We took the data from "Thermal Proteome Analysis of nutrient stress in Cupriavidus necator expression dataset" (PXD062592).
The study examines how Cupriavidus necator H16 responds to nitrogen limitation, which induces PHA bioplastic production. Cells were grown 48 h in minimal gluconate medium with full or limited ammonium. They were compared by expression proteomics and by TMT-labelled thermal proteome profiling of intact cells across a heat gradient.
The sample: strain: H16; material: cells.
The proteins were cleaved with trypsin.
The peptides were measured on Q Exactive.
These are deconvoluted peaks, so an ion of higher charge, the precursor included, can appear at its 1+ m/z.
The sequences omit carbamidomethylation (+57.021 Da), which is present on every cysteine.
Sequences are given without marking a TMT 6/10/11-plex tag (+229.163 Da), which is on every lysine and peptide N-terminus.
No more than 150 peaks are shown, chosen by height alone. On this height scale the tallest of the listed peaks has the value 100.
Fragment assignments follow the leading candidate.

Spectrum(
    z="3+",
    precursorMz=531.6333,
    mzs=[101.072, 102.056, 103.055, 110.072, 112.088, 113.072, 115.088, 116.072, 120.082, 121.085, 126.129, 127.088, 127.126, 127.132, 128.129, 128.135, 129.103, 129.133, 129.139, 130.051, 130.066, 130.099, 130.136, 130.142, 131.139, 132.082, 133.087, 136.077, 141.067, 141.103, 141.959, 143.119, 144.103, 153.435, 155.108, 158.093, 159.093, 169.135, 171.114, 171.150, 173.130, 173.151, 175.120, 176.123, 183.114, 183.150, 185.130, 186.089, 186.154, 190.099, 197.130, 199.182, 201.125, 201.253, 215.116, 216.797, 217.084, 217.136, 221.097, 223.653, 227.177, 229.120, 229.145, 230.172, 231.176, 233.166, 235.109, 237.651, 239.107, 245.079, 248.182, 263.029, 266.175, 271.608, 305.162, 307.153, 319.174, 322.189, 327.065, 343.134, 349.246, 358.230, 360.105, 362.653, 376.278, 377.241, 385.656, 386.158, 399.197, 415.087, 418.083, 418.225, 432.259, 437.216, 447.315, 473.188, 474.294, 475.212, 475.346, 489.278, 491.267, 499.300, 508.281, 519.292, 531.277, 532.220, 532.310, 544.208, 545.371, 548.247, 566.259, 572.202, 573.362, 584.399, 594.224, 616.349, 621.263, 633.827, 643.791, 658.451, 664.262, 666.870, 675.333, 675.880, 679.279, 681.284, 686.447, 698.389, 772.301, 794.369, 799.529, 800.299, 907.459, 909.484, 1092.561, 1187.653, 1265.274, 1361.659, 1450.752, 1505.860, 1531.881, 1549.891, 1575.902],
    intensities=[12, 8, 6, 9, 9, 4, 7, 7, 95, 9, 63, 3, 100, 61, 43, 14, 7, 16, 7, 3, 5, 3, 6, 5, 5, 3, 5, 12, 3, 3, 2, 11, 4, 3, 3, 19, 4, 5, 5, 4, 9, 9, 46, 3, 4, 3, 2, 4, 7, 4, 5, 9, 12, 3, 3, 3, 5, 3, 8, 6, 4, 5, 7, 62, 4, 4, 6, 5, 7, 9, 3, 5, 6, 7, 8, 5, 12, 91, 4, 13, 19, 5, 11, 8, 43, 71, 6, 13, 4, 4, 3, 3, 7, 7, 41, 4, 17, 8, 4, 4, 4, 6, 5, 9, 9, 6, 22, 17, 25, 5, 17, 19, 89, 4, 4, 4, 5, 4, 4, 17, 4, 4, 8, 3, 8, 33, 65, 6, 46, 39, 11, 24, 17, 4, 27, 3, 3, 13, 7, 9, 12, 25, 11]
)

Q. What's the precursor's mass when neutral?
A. Result 1591.878 Da; calc: (m/z − 1.00728) × 3.

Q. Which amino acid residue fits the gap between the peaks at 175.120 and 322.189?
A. The peaks are 147.069 apart, matching phenylalanine (F) with residue mass 147.068.

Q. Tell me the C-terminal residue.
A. R (arginine).

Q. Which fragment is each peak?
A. 102.056 -> E immonium, 112.088 -> R-NH3 immonium, 120.082 -> F immonium, 121.085 -> F immonium iso1, 126.129 -> reporter ion, 127.126 -> reporter ion, 127.132 -> reporter ion, 128.129 -> reporter ion, 128.135 -> reporter ion, 129.133 -> reporter ion, 129.139 -> reporter ion, 130.136 -> reporter ion, 130.142 -> reporter ion, 131.139 -> reporter ion, 158.093 -> y1-NH3, 169.135 -> int(PV-CO), 175.120 -> y1, 176.123 -> y1 iso1, 197.130 -> int(PV), 199.182 -> int(II-CO), 201.125 -> int(ID-CO), 217.084 -> int(DE-CO), 227.177 -> int(II), 229.120 -> int(ID), 230.172 -> cleaved tag, 231.176 -> cleaved tag iso1, 245.079 -> int(DE), 305.162 -> y2-NH3, 322.189 -> y2, 349.246 -> a1, 360.105 -> int(DED), 377.241 -> b1, 437.216 -> y3, 473.188 -> int(IDED), 474.294 -> b2, 545.371 -> a3, 548.247 -> y4-H2O, 566.259 -> y4, 573.362 -> b3, 658.451 -> a4, 664.262 -> y5-NH3, 681.284 -> y5, 686.447 -> b4, 794.369 -> y6, 799.529 -> b5, 907.459 -> y7

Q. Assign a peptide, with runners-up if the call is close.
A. FPVIIIDEDFR (99%)

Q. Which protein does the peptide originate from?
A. Arginine/lysine/ornithine decarboxylase (ldcC, Q0K7L5), residues 5 to 15.

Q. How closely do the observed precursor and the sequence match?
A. Error in ppm: -2.0 (calculated m/z 531.6344).